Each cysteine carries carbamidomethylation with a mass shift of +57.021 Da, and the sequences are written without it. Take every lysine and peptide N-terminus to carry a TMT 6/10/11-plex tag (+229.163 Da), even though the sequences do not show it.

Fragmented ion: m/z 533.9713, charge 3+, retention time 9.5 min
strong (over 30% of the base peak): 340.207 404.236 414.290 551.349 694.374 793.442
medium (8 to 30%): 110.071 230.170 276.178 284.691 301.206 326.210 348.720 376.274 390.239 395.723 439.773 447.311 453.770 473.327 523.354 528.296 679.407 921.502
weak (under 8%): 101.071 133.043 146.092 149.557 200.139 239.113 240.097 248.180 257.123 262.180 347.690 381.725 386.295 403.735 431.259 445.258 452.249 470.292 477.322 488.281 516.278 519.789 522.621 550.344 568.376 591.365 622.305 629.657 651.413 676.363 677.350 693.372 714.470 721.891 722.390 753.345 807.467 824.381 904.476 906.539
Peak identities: 376.274 (y1 +K), 447.311 (y2 +A), 694.374 (y4 +CS), 347.690 (y4 2+), 793.442 (y5 +V), 921.502 (y6 +Q), 301.206 (b1 +A), 414.290 (b2 +L), 551.349 (b3 +H), 276.178 (b3 2+), 679.407 (b4 +Q), 340.207 (b4 2+), 807.467 (b5 +Q), 404.236 (b5 2+), 906.539 (b6 +V), 453.770 (b6 2+), 676.363 (y4-H2O), 677.350 (y4-NH3), 904.476 (y6-NH3), 452.249 (y6-H2O 2+), 516.278 (y7-H2O 2+), 395.723 (b5-NH3 2+), 445.258 (b6-NH3 2+), 386.295 (a2), 523.354 (a3), 651.413 (a4), 528.296 (precursor-NH3 3+), 257.123 (internal-QQ), 101.071 (Imm-Q), 110.071 (Imm-H), 133.043 (Imm-C(cam)), 230.170 (whole tag)
Call: ALHQQVCSAK
Match confidence: 0.99
Modifications: only the fixed ones | Molecular formula: C63[13C]8H120N18[15N]2O19S | Monoisotopic mass: 1598.8968 Da | Precursor error: -3.0 ppm | Matched intensity: 75% | Cleavages seen: 8 of 9 | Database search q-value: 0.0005 | Taxon: Chaetomium thermophilum | Neutral mass: 1598.892 Da | Order not fixed by the main ion series: C7-S8

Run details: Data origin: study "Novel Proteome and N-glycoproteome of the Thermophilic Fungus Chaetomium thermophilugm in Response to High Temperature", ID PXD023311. The sample material stems from Thermochaetoides thermophila. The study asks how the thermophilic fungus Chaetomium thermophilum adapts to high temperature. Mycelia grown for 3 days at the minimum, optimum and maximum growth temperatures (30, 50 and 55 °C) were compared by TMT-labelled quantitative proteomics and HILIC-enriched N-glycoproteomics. Sample conditions: strain: CGMCC 3.17990; material: mycelium; medium: CCM medium; time: 3 days growth; temperature: 30, 50 and 55 °C mixed in one TMT set; fraction: 16. Proteins were proteolysed with trypsin. For these measurements the instrument was Q Exactive Plus and fragmentation was done by HCD.